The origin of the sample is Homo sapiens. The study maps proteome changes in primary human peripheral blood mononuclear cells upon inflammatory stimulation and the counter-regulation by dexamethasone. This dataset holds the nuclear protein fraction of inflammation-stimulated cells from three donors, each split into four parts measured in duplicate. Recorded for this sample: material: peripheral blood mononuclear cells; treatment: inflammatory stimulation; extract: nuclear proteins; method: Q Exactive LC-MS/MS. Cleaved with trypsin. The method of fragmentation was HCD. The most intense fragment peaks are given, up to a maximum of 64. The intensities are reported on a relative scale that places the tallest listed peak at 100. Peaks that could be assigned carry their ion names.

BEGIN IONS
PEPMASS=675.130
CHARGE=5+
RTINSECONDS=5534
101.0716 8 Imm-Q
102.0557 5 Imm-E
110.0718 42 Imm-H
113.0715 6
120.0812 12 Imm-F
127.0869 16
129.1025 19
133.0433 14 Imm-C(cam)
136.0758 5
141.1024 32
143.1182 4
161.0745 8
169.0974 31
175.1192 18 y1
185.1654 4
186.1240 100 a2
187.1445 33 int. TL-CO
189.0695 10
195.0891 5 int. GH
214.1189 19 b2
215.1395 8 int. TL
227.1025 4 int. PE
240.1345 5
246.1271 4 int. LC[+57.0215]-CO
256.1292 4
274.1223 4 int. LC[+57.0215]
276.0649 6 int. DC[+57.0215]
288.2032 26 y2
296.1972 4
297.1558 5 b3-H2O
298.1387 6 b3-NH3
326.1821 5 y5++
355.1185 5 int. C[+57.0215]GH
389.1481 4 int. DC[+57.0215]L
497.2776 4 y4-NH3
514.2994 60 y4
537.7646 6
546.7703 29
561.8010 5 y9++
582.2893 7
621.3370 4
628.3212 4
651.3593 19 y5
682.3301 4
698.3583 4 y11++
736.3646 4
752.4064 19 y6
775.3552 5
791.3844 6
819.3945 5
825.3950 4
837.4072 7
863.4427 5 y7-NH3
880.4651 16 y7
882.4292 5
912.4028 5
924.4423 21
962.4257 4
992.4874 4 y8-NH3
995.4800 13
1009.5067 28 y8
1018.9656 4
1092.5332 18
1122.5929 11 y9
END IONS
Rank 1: NVTLC[+57.0215]GHLHHGKTC[+57.0215]FVDC[+57.0215]LIEQTHPEIR
Est. probability: 90%
PTMs: carbamidomethylation on C5, carbamidomethylation on C14 and carbamidomethylation on C18
Theoretical neutral mass: 3370.6122 Da
Intensity explained: 63%
Backbone bonds with an ion: 10 of 27
Protein: 116 kDa U5 small nuclear ribonucleoprotein component (EFTUD2, Q15029)
Residues: 131-158
Order not fixed by the main ion series: N1-V2, T3-D17, C18-L19, P25-E26